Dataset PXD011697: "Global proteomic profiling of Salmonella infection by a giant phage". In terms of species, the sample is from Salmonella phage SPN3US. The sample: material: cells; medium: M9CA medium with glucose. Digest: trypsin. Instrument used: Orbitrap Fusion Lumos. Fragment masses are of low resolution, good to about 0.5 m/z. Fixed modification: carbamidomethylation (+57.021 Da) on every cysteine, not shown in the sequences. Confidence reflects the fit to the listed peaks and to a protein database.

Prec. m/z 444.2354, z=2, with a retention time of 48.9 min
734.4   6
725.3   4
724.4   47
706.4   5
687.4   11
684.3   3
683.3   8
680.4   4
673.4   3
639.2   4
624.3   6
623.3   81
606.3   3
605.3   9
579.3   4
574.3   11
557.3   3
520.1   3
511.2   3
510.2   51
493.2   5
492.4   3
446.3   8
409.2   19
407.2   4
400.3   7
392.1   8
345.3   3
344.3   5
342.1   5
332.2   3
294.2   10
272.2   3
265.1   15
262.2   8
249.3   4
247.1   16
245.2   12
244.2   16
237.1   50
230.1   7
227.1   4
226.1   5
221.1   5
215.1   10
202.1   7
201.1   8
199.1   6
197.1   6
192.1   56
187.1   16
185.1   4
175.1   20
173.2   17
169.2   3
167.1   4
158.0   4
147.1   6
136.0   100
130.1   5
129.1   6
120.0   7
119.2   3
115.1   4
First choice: YTLTFSR
Conf.: 99%
Elemental formula: C41H62N10O12; Calculated mass: 886.4549 Da; Precursor error: +1.6 ppm; Cleavages seen: 6 of 6; Observed mass: 886.456 Da; Residues whose order the peaks leave open: none
Peak annotations:
734.4   6 unassigned
725.3   4 y6 isotope
724.4   47 y6
706.4   5 y6-H2O
687.4   11 unassigned
684.3   3 unassigned
683.3   8 unassigned
680.4   4 unassigned
673.4   3 unassigned
639.2   4 unassigned
624.3   6 y5 isotope
623.3   81 y5
606.3   3 unassigned
605.3   9 y5-H2O
579.3   4 unassigned
574.3   11 unassigned
557.3   3 unassigned
520.1   3 unassigned
511.2   3 y4 isotope
510.2   51 y4
493.2   5 y4-NH3
492.4   3 unassigned
446.3   8 unassigned
409.2   19 y3
407.2   4 unassigned
400.3   7 unassigned
392.1   8 y3-NH3
345.3   3 unassigned
344.3   5 unassigned
342.1   5 unassigned
332.2   3 unassigned
294.2   10 unassigned
272.2   3 unassigned
265.1   15 b2
262.2   8 y2
249.3   4 unassigned
247.1   16 b2-H2O
245.2   12 unassigned
244.2   16 y2-H2O
237.1   50 a2
230.1   7 unassigned
227.1   4 unassigned
226.1   5 unassigned
221.1   5 unassigned
215.1   10 unassigned
202.1   7 unassigned
201.1   8 unassigned
199.1   6 unassigned
197.1   6 unassigned
192.1   56 unassigned
187.1   16 unassigned
185.1   4 unassigned
175.1   20 y1
173.2   17 unassigned
169.2   3 unassigned
167.1   4 unassigned
158.0   4 y1-NH3
147.1   6 unassigned
136.0   100 unassigned
130.1   5 unassigned
129.1   6 unassigned
120.0   7 F immonium
119.2   3 unassigned
115.1   4 unassigned